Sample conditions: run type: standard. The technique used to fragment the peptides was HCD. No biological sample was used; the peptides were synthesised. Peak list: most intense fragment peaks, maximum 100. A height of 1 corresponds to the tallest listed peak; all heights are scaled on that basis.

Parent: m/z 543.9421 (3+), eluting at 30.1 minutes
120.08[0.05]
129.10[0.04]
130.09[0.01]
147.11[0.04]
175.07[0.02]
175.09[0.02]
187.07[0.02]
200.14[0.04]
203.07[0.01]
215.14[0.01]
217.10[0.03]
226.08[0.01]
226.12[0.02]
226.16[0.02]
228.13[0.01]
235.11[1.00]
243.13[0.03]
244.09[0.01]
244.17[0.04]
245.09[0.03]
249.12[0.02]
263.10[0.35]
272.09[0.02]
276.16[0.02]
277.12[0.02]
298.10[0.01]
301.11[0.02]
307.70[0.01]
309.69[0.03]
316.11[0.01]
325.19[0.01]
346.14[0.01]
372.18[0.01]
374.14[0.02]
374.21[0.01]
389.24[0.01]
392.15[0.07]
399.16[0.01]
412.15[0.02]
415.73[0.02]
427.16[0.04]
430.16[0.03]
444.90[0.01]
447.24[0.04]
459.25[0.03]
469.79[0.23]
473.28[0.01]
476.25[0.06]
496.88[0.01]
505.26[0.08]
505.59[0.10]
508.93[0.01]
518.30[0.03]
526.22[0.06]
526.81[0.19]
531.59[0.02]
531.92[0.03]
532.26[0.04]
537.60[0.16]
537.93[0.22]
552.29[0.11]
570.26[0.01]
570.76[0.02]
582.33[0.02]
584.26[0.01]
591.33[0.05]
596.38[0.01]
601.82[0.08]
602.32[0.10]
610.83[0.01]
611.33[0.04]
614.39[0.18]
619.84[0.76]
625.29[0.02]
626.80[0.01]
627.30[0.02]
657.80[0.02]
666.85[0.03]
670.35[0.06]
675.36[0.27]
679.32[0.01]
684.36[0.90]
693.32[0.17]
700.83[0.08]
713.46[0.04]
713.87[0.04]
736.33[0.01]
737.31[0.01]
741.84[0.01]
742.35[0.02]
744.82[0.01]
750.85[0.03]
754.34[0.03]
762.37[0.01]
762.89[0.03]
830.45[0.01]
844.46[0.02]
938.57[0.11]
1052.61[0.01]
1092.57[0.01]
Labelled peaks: [(235.11, "a2"), (684.36, "y12^2+"), (619.84, "y11^2+"), (263.10, "b2"), (675.36, "y12-H2O^2+"), (469.79, "y8^2+"), (526.81, "y9^2+"), (614.39, "y5"), (938.57, "y8"), (392.15, "b3"), (591.33, "y10^2+"), (120.08, "F immonium"), (147.11, "y1"), (200.14, "QV-CO internal"), (611.33, "y11-NH3^2+"), (129.10, "y1-H2O"), (713.46, "y6"), (245.09, "b2-H2O"), (518.30, "y9-NH3^2+"), (430.16, "EGEN internal"), (243.13, "LE internal"), (226.16, "PK internal"), (187.07, "EG internal"), (582.33, "y10-H2O^2+"), (301.11, "GEN internal"), (226.12, "PQ internal"), (277.12, "FE internal"), (374.14, "b3-H2O"), (276.16, "y2"), (249.12, "FE-CO internal"), (610.83, "y11-H2O^2+"), (215.14, "LE-CO internal"), (307.70, "y5^2+"), (389.24, "y3"), (244.09, "EN internal"), (325.19, "PQV internal"), (228.13, "QV internal"), (298.10, "EGE-H2O internal"), (316.11, "EGE internal"), (596.38, "y5-H2O"), (130.09, "y1-NH3"), (226.08, "EN-H2O internal"), (1052.61, "y9")]
Putative peptide: DFEGENPQVPKLEK
Probability correct: 99%
Mods: none; Explained intensity: 69%; Bonds covered: 10 of 13; Measured neutral mass: 1628.804 Da; Residues whose order the peaks leave open: D1-F2, P7-Q8, P10-K11